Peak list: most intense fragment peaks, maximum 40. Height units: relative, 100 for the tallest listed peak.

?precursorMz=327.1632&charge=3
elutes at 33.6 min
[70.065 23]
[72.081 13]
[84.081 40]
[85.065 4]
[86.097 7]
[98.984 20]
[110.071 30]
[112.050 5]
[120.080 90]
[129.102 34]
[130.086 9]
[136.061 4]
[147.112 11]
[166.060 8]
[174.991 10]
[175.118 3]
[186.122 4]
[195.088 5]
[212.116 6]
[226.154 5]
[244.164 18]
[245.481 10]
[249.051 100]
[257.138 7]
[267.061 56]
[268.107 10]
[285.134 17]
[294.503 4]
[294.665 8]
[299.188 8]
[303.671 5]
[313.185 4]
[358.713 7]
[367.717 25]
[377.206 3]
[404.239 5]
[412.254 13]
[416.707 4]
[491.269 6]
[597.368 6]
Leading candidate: FHGKVS[Phospho]PK (firm)
Monoisotopic mass: 978.4688 Da; Intensity explained: 57%; Protein match: Shiftless antiviral inhibitor of ribosomal frameshifting protein homolog (Shfl, Q5RJN4); Residues: 19-26
Peak annotations: 70.07 = imm(P) | 72.08 = imm(V) | 84.08 = imm(K-NH3) | 110.07 = imm(H) | 120.08 = imm(F) | 129.10 = y1-H2O | 130.09 = y1-NH3 | 147.11 = y1 | 186.12 = internal GK | 195.09 = internal HG | 226.15 = y2-H2O | 244.16 = y2 | 257.14 = a2 | 285.13 = b2 | 294.50 = prec-H3PO4+++ | 299.19 = y6-H3PO4++ | 313.19 = y3-H3PO4 | 367.72 = y7-H3PO4++ | 412.25 = y4-H3PO4 | 416.71 = y7++ | 597.37 = y6-H3PO4

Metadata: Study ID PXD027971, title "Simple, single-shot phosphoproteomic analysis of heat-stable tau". Species listed for the study: Macaca mulatta and Rattus norvegicus. The proteins underwent trypsin digestion. MS instrument: Q Exactive.